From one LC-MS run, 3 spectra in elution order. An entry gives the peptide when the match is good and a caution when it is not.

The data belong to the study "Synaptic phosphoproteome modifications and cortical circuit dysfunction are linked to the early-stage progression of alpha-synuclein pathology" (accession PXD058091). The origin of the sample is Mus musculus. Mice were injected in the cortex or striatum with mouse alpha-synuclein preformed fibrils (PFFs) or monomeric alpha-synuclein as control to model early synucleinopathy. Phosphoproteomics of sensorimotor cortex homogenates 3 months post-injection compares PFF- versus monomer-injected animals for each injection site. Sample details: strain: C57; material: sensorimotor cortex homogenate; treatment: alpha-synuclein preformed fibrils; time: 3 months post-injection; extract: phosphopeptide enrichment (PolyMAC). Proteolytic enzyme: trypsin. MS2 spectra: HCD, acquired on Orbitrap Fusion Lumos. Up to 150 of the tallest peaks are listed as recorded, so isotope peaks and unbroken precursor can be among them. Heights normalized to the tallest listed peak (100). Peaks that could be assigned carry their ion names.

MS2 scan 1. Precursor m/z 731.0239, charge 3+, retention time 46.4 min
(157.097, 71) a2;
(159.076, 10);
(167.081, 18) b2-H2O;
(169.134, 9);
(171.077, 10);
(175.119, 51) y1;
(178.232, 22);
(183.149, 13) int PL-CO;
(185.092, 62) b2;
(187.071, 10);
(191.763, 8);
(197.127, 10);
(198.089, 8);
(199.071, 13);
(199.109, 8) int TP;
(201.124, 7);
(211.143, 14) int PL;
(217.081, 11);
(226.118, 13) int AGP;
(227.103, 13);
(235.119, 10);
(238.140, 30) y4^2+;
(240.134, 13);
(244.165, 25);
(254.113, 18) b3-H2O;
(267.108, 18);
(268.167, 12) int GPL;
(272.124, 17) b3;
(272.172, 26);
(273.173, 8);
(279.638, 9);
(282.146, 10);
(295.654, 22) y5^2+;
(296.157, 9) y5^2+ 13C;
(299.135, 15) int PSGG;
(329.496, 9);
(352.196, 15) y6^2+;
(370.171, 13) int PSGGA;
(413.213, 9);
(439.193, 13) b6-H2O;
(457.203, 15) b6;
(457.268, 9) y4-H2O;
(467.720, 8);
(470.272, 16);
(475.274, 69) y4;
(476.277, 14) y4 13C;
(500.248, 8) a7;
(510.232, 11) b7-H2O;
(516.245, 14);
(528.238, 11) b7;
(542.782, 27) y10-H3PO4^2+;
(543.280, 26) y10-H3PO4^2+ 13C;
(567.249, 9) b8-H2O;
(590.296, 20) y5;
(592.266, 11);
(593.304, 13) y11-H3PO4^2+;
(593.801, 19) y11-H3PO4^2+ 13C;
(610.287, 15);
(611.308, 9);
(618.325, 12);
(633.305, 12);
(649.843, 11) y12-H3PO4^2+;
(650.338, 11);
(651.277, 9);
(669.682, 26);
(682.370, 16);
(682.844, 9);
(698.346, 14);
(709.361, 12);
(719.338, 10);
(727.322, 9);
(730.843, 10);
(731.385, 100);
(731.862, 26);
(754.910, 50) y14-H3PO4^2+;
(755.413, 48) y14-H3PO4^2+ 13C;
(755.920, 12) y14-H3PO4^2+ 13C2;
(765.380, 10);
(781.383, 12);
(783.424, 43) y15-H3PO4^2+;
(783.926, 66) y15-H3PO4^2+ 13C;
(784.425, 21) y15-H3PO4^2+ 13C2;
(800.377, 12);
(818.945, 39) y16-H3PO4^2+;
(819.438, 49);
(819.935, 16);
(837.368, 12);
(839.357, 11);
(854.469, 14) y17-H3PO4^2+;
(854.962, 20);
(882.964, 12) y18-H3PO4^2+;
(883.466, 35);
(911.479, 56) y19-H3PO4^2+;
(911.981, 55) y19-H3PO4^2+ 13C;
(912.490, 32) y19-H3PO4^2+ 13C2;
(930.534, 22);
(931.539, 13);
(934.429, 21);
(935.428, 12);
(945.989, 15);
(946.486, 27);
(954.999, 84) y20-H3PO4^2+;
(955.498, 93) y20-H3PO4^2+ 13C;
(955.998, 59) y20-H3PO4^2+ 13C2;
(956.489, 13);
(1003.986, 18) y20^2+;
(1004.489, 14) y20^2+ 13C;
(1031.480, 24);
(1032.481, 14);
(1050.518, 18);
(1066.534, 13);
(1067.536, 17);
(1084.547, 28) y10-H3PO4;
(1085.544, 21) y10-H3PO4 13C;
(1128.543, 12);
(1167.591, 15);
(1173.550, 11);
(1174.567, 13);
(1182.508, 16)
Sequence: SPSGGAAGPLLTPSQS(+79.97)LDGSRR 50%; else SPSGGAAGPLLTPS(+79.97)QSLDGSRR 45%; else SPSGGAAGPLLT(+79.97)PSQSLDGSRR 5%
The doubt is over which residue is modified.

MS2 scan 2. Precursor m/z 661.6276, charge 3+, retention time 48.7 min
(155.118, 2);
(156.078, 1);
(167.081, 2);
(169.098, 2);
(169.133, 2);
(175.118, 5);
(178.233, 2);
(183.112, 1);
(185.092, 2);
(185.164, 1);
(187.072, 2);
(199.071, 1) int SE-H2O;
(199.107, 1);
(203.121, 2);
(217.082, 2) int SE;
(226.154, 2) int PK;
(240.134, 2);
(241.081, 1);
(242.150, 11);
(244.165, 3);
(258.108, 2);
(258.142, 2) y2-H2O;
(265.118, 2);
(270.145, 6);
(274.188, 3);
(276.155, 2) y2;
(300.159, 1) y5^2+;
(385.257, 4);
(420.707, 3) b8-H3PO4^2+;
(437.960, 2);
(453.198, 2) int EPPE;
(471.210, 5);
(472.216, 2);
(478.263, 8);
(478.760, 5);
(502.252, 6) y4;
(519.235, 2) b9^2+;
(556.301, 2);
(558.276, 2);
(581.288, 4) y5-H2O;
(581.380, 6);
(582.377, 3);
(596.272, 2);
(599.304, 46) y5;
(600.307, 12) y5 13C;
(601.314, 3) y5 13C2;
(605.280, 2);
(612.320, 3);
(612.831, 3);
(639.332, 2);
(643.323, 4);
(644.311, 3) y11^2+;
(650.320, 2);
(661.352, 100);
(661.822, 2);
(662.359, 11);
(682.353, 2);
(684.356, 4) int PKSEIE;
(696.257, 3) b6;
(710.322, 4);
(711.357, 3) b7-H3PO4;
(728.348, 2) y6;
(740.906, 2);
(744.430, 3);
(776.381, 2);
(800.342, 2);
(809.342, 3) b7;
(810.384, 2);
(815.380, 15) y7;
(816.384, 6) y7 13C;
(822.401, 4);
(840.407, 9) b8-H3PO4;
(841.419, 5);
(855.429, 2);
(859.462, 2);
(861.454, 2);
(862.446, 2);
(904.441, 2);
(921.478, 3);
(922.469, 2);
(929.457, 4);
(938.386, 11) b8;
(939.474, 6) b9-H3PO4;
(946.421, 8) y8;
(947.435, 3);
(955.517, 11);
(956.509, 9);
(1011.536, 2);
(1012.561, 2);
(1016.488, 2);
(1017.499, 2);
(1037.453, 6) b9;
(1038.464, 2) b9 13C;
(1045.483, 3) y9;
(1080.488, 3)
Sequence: SS(+79.97)PKSEIEVMSEPPEEK 60%; else S(+79.97)SPKSEIEVMSEPPEEK 25%; else SSPKS(+79.97)EIEVMSEPPEEK 10%
The doubt is over which residue is modified.

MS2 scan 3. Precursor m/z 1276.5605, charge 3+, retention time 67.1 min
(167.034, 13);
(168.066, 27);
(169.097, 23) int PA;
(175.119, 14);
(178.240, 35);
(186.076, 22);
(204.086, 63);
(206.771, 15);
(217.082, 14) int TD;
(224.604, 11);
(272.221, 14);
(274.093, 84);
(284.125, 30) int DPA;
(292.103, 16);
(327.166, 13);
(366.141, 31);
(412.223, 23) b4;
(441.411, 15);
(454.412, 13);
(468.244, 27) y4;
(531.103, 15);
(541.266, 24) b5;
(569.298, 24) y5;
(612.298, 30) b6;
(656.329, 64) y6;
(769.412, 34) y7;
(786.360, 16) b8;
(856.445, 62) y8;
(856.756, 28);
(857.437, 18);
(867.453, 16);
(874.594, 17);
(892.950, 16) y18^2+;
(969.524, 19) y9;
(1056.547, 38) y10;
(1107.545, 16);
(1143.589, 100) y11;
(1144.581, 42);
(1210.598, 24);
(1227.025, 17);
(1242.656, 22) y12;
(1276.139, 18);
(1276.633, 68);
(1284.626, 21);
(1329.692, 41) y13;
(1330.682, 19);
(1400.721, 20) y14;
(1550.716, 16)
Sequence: SPVQEASSATDTDTNS(+79.97)QEDPADTASVSSLSLSTGYTK 30%; else SPVQEASSAT(+79.97)DTDTNSQEDPADTASVSSLSLSTGYTK 20%; else SPVQEASSATDT(+79.97)DTNSQEDPADTASVSSLSLSTGYTK 15%; else SPVQEASSATDTDT(+79.97)NSQEDPADTASVSSLSLSTGYTK 15%
The doubt is over which residue is modified.